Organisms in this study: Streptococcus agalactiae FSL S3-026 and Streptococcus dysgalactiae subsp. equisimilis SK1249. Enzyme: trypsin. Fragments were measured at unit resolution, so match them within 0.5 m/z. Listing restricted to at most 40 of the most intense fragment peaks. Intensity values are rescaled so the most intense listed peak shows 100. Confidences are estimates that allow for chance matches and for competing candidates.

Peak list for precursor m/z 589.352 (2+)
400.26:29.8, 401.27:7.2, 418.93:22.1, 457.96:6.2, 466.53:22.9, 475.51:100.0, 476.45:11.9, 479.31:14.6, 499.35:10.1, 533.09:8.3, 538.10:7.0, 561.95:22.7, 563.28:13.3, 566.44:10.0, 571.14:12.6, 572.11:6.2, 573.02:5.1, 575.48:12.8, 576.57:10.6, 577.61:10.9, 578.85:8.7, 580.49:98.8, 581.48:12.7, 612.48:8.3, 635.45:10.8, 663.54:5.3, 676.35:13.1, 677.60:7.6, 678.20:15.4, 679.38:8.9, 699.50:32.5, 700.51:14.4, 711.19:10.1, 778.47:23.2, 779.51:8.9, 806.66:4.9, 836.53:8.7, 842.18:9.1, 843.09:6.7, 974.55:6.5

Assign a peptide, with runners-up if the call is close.
- IDLHSIVPVGK - 0.99

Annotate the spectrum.
y4 400.26
y4 isotope 401.27
y8++ 418.93
y9++ 475.51
b4 479.31
y5 499.35
y10++ 533.09
b5 566.44
p-H2O++ 580.49
y6 612.48
y7 699.50
y7 isotope 700.51
b7 778.47
b7 isotope 779.51
y8 836.53
b9 974.55

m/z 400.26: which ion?
m/z 400.26, ion y4, the last 4 residues (PVGK), charge 1+.

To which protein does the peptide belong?
Manganese ABC transporter substrate-binding protein (AX245_07420, A0A0H1ISD3, Streptococcus agalactiae), residues 54 to 64 (not unique: other genes encoding it, 1).